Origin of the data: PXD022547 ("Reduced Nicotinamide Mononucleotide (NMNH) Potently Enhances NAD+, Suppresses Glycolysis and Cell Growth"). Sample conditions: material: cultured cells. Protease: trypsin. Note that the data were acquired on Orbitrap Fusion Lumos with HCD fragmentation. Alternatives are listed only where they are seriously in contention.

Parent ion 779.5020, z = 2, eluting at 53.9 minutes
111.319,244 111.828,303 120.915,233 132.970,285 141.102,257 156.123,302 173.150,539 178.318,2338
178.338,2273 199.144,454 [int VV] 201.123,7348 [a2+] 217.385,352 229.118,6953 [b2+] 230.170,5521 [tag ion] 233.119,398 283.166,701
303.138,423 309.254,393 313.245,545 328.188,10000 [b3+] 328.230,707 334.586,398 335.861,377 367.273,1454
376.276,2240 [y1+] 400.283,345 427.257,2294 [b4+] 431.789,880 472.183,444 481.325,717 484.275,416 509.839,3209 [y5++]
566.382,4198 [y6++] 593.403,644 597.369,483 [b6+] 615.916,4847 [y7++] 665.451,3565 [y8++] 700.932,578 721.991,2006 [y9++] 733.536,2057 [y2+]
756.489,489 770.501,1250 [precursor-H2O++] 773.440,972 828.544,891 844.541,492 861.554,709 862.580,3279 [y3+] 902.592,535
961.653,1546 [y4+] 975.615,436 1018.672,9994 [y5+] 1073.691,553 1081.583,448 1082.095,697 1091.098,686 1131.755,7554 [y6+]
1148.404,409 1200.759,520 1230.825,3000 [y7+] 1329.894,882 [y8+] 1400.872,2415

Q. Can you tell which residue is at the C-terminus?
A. Lysine, symbol K.

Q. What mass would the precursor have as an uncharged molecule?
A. 1556.989 Da [(m/z − 1.00728) × 2].

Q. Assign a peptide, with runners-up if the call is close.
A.
1. DIVVLGVEK(tmt)K(tmt), 99%